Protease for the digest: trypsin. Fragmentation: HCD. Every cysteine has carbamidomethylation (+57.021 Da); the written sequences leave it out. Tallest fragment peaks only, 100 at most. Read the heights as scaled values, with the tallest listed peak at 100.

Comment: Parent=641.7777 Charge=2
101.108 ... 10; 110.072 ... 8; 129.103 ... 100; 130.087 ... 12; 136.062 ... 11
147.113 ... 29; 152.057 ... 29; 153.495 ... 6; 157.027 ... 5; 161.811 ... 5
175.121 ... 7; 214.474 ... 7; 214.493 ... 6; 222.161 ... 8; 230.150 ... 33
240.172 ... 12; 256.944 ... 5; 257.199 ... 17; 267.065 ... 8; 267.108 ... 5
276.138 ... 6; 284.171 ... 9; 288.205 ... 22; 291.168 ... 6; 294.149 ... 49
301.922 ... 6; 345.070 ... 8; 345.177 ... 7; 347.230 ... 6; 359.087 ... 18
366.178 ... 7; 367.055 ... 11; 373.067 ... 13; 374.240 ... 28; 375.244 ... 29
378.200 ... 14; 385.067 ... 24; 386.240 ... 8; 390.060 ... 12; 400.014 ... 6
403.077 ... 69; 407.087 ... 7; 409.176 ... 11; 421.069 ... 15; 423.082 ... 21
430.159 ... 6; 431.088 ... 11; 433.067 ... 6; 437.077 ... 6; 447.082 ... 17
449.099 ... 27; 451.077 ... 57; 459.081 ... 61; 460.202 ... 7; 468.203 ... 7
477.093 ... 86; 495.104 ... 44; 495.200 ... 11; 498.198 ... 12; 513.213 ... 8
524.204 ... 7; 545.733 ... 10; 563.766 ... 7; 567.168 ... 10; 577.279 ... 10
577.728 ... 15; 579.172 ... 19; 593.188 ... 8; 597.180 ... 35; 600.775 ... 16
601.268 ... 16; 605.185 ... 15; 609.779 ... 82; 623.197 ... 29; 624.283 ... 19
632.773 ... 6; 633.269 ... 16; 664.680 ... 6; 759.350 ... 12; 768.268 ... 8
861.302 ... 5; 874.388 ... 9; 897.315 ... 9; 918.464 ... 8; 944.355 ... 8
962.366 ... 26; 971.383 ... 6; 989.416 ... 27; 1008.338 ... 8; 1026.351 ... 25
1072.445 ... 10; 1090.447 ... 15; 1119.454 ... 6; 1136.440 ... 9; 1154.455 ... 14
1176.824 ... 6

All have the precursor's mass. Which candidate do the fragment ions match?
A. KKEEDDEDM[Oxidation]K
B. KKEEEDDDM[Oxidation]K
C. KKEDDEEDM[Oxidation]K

Answer B: KKEEEDDDM[Oxidation]K.

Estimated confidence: firm, 99%
Peaks accounted for: 101.108 = a1 | 129.103 = y1-H2O | 130.087 = y1-NH3 | 147.113 = y1 | 230.150 = y2-CH4SO | 240.172 = b2-NH3 | 257.199 = b2 | 276.138 = y2-H2O | 294.149 = y2 | 345.177 = y3-CH4SO | 386.240 = b3 | 409.176 = y3 | 460.202 = y4-CH4SO | 495.200 = b8²⁺ | 524.204 = y4 | 545.733 = y9-CH4SO²⁺ | 577.728 = y9²⁺ | 609.779 = prec-CH4SO²⁺ | 632.773 = prec-H2O²⁺ | 633.269 = prec-NH3²⁺ | 759.350 = b6 | 768.268 = y6 | 874.388 = b7 | 897.315 = y7 | 962.366 = y8-CH4SO | 971.383 = b8-H2O | 989.416 = b8 | 1008.338 = y8-H2O | 1026.351 = y8 | 1072.445 = b9-CH4SO | 1136.440 = b9 | 1154.455 = y9